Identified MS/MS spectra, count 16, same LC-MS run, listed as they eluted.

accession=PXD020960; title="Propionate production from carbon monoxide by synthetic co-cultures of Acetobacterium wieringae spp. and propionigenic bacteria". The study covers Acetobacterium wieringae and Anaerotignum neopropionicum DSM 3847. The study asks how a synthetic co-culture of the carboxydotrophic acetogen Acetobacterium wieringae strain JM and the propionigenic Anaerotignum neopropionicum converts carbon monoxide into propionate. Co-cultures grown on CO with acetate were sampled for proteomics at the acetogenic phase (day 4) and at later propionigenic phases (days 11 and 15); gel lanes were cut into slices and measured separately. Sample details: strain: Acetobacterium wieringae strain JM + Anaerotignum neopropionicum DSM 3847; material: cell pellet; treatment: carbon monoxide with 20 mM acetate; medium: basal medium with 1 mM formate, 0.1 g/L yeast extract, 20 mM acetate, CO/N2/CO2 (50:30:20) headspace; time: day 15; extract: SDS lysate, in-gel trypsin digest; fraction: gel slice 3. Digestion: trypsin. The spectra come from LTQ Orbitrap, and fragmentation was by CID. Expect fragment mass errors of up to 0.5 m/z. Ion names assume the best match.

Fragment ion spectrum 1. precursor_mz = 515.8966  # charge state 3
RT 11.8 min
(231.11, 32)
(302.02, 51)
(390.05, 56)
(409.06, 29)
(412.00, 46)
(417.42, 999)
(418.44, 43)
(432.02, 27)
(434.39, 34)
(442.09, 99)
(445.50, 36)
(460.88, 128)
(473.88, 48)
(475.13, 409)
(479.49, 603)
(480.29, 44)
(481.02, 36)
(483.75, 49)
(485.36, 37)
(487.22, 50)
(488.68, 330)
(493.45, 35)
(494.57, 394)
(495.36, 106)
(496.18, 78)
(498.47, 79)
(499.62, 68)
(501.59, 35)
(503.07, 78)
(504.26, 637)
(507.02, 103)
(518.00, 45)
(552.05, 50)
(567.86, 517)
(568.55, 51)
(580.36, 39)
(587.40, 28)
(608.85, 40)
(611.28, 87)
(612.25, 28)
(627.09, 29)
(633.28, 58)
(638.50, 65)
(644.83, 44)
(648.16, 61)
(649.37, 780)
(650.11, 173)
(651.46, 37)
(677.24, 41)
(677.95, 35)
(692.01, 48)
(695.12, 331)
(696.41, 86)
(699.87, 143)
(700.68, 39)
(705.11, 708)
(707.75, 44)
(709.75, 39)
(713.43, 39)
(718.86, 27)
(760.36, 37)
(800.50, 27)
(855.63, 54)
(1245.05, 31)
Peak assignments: 417.42 y8 2+; 475.13 y9 2+; 567.86 y11 2+; 649.37 y12 2+; 699.87 y13 2+; 713.43 b6; 460.88 y13-H2O 3+; 231.11 b2-H2O; 695.12 b6-H2O
Possible sequences:
1. M(+15.99)TYGEDGKEEGSVK [firm, 99%]
Calculated mass: 1544.6665 Da
Precursor error: +1.0 ppm
Bond coverage: 5 of 13
Stretches of unproven order: G4-E5, G7-K14

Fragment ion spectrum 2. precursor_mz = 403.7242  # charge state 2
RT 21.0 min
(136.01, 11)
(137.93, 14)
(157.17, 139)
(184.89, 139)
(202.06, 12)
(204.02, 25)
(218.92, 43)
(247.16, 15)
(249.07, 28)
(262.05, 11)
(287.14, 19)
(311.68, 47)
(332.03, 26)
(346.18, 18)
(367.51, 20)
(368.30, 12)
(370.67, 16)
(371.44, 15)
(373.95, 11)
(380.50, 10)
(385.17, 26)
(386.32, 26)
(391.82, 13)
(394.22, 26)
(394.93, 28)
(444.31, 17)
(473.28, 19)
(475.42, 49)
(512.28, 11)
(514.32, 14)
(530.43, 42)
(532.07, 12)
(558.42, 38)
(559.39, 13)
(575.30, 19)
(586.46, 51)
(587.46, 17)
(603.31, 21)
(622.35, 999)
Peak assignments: 204.02 y2; 475.42 y5; 622.35 y6; 311.68 y6 2+; 184.89 b2; 332.03 b3; 603.31 b6; 157.17 a2; 394.93 parent-H2O 2+
Possible sequences:
1. AIFEAAGK [firm, 99%]
Calculated mass: 805.4334 Da
Precursor error: +0.5 ppm
Bond coverage: 3 of 7
Protein: 2,3-diketo-L-gulonate-binding periplasmic protein YiaO (yiaO_4, A0A136WDE6)
Stretches of unproven order: A1-I2, E4-A6, G7-K8

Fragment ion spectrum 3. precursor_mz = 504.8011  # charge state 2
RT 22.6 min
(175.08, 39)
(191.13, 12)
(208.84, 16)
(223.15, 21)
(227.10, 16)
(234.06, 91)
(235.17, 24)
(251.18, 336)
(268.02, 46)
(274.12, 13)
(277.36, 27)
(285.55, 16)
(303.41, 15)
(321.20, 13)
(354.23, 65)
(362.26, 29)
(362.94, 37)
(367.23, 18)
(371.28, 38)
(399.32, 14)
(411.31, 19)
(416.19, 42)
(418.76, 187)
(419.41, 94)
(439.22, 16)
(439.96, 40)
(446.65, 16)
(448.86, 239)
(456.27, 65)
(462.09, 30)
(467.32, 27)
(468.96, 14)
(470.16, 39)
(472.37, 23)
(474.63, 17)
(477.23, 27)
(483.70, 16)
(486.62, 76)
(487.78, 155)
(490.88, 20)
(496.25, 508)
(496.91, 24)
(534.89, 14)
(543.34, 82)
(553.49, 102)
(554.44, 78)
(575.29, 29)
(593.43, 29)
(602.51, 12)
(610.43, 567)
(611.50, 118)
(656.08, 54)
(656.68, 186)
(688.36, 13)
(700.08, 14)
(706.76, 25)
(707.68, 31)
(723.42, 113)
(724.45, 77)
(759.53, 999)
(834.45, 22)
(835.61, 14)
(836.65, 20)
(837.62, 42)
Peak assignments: 175.08 y1; 416.19 y3; 553.49 y4; 610.43 y5; 723.42 y6; 362.26 y6 2+; 418.76 y7 2+; 456.27 b5; 593.43 b6; 834.45 b8; 575.29 b6-H2O; 371.28 a4; 496.25 parent-H2O 2+; 611.50 y5 isotope; 835.61 b8 isotope
Possible sequences:
1. ATILGHLQR [firm, 99%]
Calculated mass: 1007.5876 Da
Precursor error: +0.0 ppm
Bond coverage: 6 of 8
Protein: ATP-dependent 6-phosphofructokinase (pfkA, A0A136WEC8)
Stretches of unproven order: A1-T2, L7-Q8

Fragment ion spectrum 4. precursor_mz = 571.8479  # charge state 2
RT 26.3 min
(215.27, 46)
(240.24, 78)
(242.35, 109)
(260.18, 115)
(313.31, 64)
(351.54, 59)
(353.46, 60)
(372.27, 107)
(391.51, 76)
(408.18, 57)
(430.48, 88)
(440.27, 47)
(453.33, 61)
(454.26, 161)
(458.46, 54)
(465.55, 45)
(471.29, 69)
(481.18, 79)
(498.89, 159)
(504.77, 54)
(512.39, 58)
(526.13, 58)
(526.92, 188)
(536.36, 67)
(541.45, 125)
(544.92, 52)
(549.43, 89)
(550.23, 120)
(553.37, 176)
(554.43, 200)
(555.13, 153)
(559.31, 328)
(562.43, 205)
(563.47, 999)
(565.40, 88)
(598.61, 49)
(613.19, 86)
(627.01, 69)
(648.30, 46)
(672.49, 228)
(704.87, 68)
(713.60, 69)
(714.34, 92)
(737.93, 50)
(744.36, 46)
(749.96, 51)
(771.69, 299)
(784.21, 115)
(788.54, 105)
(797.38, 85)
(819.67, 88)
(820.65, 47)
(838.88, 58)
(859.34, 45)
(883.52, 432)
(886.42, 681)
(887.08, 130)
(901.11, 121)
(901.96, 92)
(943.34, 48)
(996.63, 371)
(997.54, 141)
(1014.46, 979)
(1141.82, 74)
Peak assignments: 260.18 y2; 430.48 y4; 559.31 y5; 672.49 y6; 771.69 y7; 886.42 y8; 1014.46 y9; 372.27 b3; 471.29 b4; 784.21 b7; 883.52 b8; 996.63 b9; 240.24 b2-NH3; 453.33 b4-H2O; 454.26 b4-NH3; 498.89 b9 2+ or y9-H2O 2+; 997.54 b9 isotope
Possible sequences:
1. KQDVIEAVIK [good, 90%]
Calculated mass: 1141.6707 Da
Precursor error: +9.2 ppm
Bond coverage: 9 of 9
Protein: Carbonic anhydrase (mtcA2, A0A1F2PID2)
Stretches of unproven order: none

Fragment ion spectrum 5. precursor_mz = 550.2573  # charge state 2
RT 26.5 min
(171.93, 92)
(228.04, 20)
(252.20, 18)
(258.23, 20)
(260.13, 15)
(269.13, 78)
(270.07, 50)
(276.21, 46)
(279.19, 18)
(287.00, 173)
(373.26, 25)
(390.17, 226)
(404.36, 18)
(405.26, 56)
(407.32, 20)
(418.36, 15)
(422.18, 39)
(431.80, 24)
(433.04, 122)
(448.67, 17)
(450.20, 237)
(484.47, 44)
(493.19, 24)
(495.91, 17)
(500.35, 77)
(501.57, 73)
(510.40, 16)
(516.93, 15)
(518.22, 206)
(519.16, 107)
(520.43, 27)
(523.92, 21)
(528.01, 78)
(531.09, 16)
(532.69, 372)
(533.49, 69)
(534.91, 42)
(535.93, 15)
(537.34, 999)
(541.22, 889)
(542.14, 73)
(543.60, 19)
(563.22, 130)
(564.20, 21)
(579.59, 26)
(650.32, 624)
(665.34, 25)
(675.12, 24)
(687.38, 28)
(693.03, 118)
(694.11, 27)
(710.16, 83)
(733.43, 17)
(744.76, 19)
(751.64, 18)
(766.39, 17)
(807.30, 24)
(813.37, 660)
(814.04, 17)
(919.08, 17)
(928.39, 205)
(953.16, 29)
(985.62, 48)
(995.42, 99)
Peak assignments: 276.21 y2; 390.17 y3; 537.34 y4; 650.32 y5; 813.37 y6; 407.32 y6 2+; 928.39 y7; 493.19 y8 2+; 171.93 b2; 287.00 b3; 450.20 b4; 563.22 b5; 710.16 b6; 433.04 b4-NH3; 807.30 b7-NH3; 422.18 a4; 541.22 parent-H2O 2+; 564.20 b5 isotope
Possible sequences:
1. NGDYIFNEK [firm, 99%]
Calculated mass: 1098.4982 Da
Precursor error: +1.7 ppm
Bond coverage: 7 of 8
Protein: Ig domain-containing protein (FXB42_06645, A0A5D0WQN7)
Stretches of unproven order: E8-K9

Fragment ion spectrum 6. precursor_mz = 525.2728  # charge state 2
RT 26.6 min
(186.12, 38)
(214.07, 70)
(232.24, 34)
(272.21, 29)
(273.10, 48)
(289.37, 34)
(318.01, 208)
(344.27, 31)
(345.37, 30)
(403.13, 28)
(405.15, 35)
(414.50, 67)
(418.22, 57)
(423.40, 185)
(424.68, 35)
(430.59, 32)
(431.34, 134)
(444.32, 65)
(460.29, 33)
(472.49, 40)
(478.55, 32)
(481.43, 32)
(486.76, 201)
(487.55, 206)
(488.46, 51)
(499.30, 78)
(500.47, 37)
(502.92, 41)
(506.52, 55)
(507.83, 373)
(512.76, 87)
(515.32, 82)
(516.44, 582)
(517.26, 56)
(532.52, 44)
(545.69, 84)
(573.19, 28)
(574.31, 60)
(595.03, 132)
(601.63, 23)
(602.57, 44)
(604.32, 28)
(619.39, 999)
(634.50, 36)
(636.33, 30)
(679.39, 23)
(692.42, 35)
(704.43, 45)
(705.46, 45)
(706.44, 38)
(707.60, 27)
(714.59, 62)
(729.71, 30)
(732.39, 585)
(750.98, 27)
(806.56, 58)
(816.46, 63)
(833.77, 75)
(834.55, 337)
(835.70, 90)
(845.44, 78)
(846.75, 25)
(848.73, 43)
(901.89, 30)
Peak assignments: 289.37 y2; 418.22 y3; 619.39 y5; 732.39 y6; 845.44 y7; 423.40 y7 2+; 318.01 b3; 431.34 b4; 272.21 y2-NH3; 515.32 y4-NH3; 516.44 parent-H2O 2+
Possible sequences:
1. GFILSNENR [firm, 99%]
Calculated mass: 1048.5302 Da
Precursor error: +0.8 ppm
Bond coverage: 5 of 8
Protein: V-type proton ATPase subunit E (atpE, A0A136WD25)
Stretches of unproven order: G1-F2, S5-N6, N8-R9

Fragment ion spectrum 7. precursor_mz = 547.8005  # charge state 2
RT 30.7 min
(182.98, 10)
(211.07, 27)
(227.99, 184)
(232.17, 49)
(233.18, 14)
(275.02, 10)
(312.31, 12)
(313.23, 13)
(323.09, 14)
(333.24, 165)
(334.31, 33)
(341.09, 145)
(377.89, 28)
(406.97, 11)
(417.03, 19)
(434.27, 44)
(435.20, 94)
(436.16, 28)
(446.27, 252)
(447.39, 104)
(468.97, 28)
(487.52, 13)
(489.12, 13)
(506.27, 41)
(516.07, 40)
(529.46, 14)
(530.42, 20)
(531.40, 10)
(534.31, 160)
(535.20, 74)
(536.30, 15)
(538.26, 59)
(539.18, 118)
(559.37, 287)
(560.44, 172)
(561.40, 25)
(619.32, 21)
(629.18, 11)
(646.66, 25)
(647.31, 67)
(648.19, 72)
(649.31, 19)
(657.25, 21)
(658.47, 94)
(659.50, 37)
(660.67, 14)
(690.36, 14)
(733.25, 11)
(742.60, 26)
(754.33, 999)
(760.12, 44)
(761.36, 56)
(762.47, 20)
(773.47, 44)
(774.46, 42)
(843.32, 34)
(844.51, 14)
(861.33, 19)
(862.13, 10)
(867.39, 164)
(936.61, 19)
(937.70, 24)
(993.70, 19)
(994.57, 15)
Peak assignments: 657.25 y5; 754.33 y6; 377.89 y6 2+; 867.39 y7; 434.27 y7 2+; 227.99 b2; 341.09 b3; 211.07 b2-NH3; 773.47 a7
Possible sequences:
1. LNIPSYIM(+15.99)K [good, 95%]
Calculated mass: 1093.5842 Da
Precursor error: +2.1 ppm
Bond coverage: 3 of 8
Protein: Small ribosomal subunit protein uS4 (rpsD, A0A1F2PLW5)
Stretches of unproven order: L1-N2, S5-K9

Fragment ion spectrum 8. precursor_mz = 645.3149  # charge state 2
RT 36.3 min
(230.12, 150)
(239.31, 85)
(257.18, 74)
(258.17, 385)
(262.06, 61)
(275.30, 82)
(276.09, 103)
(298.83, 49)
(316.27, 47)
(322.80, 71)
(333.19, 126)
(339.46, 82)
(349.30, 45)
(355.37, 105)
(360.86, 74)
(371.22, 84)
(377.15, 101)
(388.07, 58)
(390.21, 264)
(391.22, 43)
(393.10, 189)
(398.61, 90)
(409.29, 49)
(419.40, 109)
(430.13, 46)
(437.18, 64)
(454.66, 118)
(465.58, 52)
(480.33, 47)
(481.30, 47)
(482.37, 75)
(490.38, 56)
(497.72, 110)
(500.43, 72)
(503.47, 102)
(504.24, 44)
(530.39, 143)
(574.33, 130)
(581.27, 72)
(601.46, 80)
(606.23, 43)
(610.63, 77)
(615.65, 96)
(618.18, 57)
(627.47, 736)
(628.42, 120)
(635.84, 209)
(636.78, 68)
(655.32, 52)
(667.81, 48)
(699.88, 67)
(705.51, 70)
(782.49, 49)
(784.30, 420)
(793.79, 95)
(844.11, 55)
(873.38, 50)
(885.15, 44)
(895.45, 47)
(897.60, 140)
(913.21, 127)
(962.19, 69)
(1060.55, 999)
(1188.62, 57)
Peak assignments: 276.09 y2; 377.15 y3; 655.32 y5; 784.30 y6; 1060.55 y8; 1188.62 y9; 230.12 b2; 393.10 b3; 913.21 b7; 258.17 y2-H2O; 618.18 b5-NH3; 895.45 b7-H2O
Possible sequences:
1. TQYLEFMTTR [firm, 99%]
Calculated mass: 1288.6122 Da
Precursor error: +2.4 ppm
Bond coverage: 7 of 9
Stretches of unproven order: F6-M7, T9-R10

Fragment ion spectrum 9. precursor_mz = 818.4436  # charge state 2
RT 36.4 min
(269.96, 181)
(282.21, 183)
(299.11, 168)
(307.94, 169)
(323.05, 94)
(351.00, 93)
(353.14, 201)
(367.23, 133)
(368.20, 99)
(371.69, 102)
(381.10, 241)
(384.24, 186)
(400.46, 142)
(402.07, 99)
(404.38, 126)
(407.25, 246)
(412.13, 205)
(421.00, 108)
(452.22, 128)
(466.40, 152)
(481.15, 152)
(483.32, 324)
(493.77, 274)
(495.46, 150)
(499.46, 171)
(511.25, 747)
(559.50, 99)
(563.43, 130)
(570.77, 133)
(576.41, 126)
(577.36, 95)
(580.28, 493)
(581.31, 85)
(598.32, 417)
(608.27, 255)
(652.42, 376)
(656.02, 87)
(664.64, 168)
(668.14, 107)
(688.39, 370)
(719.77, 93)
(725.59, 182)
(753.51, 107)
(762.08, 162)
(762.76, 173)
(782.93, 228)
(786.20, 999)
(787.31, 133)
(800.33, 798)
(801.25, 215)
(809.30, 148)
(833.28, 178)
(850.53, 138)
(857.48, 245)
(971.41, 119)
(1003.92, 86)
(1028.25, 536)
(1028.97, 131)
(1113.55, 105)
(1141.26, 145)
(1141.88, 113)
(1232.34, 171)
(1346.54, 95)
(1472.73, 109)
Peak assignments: 786.20 y8; 857.48 y9; 971.41 y10; 1028.25 y11; 1141.26 y12; 688.39 y14 2+; 608.27 b5; 1232.34 b12; 762.08 b7-NH3; 833.28 b8-NH3; 580.28 a5; 809.30 parent-H2O 2+; 787.31 y8 isotope
Possible sequences:
1. FIYALGNAPATIDAAK [good, 90%]
Calculated mass: 1634.8668 Da
Precursor error: +3.6 ppm
Bond coverage: 7 of 15
Protein: 2,3-diketo-L-gulonate-binding periplasmic protein YiaO (yiaO_1, A0A136WHI4)
Stretches of unproven order: F1-I2, Y3-A4, P9-I12, D13-K16

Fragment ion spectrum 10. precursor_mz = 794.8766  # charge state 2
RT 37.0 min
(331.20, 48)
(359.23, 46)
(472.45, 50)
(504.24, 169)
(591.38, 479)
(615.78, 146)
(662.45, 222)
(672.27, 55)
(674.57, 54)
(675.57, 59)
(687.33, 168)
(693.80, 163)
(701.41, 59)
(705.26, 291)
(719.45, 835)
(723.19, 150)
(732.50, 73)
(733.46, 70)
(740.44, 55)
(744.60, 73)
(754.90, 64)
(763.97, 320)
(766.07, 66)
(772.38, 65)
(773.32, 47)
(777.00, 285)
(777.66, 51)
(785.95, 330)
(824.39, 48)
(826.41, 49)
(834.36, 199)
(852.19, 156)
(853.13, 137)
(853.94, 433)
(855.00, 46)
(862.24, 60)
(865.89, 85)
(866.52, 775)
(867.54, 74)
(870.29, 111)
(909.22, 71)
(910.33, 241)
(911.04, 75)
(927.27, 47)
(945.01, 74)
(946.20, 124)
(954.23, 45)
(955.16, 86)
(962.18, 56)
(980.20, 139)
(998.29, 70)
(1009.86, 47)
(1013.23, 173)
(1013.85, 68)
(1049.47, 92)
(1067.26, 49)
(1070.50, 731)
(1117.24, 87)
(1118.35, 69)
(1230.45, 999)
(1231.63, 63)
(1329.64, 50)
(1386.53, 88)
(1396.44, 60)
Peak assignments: 504.24 y4; 591.38 y5; 662.45 y6; 719.45 y7; 866.52 y8; 1013.23 y9; 1070.50 y10; 1230.45 y11; 615.78 y11 2+; 1329.64 y12; 1386.53 y13; 693.80 y13 2+; 744.60 y14 2+; 359.23 b4; 723.19 b7; 870.29 b8; 927.27 b9; 998.29 b10; 701.41 y7-H2O; 705.26 b7-H2O; 852.19 b8-H2O; 909.22 b9-H2O; 331.20 a4; 785.95 parent-H2O 2+; 867.54 y8 isotope; 1231.63 y11 isotope
Possible sequences:
1. TTGVC(+57.02)GFFGASSIER [firm, 99%]
Calculated mass: 1587.7351 Da
Precursor error: +2.2 ppm
Bond coverage: 11 of 14
Protein: Phosphoenolpyruvate hydrolase family protein (ACWI_08350, A0A1F2PK07)
Stretches of unproven order: S12-R15

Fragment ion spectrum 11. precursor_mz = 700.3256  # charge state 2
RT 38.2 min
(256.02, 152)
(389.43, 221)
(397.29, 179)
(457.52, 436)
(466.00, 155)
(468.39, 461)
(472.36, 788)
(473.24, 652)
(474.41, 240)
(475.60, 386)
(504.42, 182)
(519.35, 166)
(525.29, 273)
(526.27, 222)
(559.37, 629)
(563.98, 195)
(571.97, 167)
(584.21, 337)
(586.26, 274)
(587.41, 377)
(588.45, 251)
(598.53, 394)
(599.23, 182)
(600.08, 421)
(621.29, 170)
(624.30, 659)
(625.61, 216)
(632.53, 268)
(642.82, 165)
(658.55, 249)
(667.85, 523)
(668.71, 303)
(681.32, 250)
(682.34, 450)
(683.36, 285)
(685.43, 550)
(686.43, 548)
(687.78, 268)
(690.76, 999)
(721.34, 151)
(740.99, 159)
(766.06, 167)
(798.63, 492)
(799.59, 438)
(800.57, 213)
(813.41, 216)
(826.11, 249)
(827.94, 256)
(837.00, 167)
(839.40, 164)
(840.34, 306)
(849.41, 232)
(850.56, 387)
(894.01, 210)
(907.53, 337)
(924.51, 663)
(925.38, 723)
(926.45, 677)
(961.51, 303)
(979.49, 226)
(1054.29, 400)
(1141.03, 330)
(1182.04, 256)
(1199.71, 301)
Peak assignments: 721.34 y6; 850.56 y7; 979.49 y8; 563.98 y9 2+; 642.82 y11 2+; 925.38 b8; 1054.29 b9; 256.02 b3-H2O
Possible sequences:
1. DASFEEFVEQAK [firm, 99%]
Calculated mass: 1398.6303 Da
Precursor error: +4.5 ppm
Bond coverage: 7 of 11
Protein: Thiamine-phosphate synthase (thiE, A0A136WHI1)
Stretches of unproven order: A2-S3, F7-V8, Q10-K12

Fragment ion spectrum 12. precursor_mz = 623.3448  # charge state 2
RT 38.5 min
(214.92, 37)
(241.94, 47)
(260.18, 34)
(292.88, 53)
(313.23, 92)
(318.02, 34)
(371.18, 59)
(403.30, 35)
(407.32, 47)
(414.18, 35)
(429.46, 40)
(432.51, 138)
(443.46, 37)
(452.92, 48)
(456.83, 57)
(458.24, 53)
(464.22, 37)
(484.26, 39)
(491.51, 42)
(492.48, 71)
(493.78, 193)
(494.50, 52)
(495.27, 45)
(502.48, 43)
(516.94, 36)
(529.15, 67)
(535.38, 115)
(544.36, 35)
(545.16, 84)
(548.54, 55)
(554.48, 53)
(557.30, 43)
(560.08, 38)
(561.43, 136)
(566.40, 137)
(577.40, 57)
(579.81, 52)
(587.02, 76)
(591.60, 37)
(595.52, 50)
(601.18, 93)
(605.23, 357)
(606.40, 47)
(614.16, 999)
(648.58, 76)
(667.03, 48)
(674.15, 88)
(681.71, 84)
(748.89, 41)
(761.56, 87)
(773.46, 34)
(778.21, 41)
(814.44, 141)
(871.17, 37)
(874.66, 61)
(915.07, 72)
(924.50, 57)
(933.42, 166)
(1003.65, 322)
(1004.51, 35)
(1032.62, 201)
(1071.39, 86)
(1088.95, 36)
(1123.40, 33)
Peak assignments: 432.51 y4; 561.43 y5; 674.15 y6; 933.42 y9; 1032.62 y10; 566.40 y11 2+; 313.23 b3; 814.44 b8; 1071.39 b11; 414.18 y4-H2O; 614.16 parent-H2O 2+
Possible sequences:
1. NVVSATIEGLSR [firm, 99%]
Calculated mass: 1244.6725 Da
Precursor error: +2.1 ppm
Bond coverage: 7 of 11
Protein: Small ribosomal subunit protein uS5 (rpsE, A0A136WDA7)
Stretches of unproven order: S4-T6, G9-S11

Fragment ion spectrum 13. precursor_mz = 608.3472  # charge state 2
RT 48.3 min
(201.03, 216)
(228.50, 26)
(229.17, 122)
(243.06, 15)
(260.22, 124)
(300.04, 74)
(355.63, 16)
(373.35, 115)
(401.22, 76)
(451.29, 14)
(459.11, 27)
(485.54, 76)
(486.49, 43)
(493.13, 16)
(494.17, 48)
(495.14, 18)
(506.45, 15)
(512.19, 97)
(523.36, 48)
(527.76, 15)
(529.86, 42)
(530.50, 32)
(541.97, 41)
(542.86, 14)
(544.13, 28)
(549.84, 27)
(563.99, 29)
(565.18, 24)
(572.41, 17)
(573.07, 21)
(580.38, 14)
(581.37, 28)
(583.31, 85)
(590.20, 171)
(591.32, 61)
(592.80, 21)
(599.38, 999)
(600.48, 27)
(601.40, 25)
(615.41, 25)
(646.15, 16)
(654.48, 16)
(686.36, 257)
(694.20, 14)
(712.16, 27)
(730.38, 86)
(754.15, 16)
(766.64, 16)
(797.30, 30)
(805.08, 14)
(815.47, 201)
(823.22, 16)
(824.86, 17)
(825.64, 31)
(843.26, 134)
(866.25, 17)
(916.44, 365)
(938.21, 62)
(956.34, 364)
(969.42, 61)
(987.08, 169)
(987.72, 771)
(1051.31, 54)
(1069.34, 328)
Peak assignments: 260.22 y2; 373.35 y3; 615.41 y5; 686.36 y6; 815.47 y7; 916.44 y8; 987.72 y9; 494.17 y9 2+; 229.17 b2; 300.04 b3; 401.22 b4; 730.38 b7; 843.26 b8; 956.34 b9; 1069.34 b10; 797.30 y7-H2O; 969.42 y9-H2O; 512.19 b5-H2O; 583.31 b6-H2O; 712.16 b7-H2O; 201.03 a2; 599.38 parent-H2O 2+
Possible sequences:
1. DIATEAELLLK [firm, 99%]
Calculated mass: 1214.6758 Da
Precursor error: +3.3 ppm
Bond coverage: 9 of 10
Protein: Probable nitronate monooxygenase (CLNEO_27380, A0A136WBK8)
Stretches of unproven order: D1-I2

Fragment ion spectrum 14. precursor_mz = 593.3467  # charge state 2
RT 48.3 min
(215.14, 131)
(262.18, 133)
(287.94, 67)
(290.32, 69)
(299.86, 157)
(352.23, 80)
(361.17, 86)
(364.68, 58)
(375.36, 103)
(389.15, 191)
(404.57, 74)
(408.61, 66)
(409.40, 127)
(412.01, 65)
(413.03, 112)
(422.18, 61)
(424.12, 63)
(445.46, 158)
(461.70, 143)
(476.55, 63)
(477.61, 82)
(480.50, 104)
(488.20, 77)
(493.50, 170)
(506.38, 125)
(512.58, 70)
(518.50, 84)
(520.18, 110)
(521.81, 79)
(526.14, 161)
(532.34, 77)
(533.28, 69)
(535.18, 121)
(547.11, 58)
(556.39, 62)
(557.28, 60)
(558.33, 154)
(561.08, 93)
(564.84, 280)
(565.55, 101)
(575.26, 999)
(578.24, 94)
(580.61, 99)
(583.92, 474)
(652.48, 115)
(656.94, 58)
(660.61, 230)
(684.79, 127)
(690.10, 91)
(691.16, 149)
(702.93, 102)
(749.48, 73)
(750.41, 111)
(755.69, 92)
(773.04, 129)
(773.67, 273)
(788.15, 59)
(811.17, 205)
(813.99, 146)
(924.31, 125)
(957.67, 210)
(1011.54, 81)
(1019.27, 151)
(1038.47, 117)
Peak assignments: 262.18 y2; 299.86 b3; 413.03 b4; 526.14 b5; 811.17 b8; 924.31 b9; 1011.54 b10; 583.92 parent-H2O 2+
Possible sequences:
1. DIALIDAVISR [firm, 99%]
Calculated mass: 1184.6765 Da
Precursor error: +2.0 ppm
Bond coverage: 6 of 10
Stretches of unproven order: D1-A3, D6-V8

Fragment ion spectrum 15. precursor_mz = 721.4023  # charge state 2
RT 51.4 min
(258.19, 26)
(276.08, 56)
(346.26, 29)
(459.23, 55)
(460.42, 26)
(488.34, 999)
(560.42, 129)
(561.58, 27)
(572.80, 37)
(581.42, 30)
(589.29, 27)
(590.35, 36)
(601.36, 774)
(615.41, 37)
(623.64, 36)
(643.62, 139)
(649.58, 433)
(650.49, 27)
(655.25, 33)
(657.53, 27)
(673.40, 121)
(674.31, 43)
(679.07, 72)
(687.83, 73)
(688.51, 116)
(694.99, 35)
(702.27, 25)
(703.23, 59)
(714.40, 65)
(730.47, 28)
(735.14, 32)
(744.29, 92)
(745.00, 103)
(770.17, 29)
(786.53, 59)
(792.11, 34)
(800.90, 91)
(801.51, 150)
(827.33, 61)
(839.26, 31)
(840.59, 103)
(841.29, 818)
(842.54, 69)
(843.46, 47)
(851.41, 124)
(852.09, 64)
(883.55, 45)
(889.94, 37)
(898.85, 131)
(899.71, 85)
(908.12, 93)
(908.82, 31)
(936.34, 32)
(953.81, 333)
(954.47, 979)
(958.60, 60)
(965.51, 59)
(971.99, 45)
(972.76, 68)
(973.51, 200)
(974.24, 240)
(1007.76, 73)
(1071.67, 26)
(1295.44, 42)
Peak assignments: 276.08 y2; 488.34 y4; 601.36 y5; 714.40 y6; 827.33 y7; 958.60 y8; 1071.67 y9; 615.41 b6; 841.29 b8; 954.47 b9
Possible sequences:
1. AADIIMILLPDEK [firm, 99%]
Calculated mass: 1440.7898 Da
Precursor error: +0.2 ppm
Bond coverage: 7 of 12
Protein: Ketol-acid reductoisomerase (NADP(+)) (ilvC, A0A1F2PJ06)
Stretches of unproven order: A1-I4, P10-D11, E12-K13

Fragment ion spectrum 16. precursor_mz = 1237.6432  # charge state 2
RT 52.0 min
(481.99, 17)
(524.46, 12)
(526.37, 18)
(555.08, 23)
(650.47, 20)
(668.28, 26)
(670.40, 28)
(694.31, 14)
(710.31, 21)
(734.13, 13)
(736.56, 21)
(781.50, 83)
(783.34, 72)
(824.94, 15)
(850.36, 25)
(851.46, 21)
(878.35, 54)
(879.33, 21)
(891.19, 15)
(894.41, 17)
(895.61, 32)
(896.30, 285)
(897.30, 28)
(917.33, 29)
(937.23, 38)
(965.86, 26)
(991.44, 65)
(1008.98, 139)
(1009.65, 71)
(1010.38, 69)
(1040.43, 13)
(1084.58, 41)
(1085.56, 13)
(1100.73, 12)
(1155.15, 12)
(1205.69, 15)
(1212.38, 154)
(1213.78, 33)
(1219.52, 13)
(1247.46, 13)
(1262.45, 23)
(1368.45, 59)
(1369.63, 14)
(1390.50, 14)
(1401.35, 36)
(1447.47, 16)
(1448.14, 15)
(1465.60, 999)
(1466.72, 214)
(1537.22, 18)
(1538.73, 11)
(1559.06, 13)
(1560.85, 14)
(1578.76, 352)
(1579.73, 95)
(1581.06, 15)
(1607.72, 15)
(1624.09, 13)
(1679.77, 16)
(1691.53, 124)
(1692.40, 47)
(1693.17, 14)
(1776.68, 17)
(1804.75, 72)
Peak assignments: 850.36 y7; 937.23 y8; 1084.58 y9; 1212.38 y11; 1368.45 y13; 1465.60 y14; 1578.76 y15; 1691.53 y16; 1804.75 y17; 670.40 b7; 783.34 b8; 896.30 b9; 1009.65 b10; 1262.45 b13; 878.35 b9-H2O; 991.44 b10-H2O; 879.33 b9-H2O isotope; 897.30 b9 isotope; 1085.56 y9 isotope; 1369.63 y13 isotope; 1466.72 y14 isotope; 1579.73 y15 isotope; 1692.40 y16 isotope
Possible sequences:
1. ILDAADAIILPGVGAFSDAM(+15.99)DNLR [good, 90%]
Calculated mass: 2473.2523 Da
Precursor error: +7.9 ppm
Bond coverage: 9 of 23
Stretches of unproven order: I1-A7, G12-V13, G14-A15, D18-R24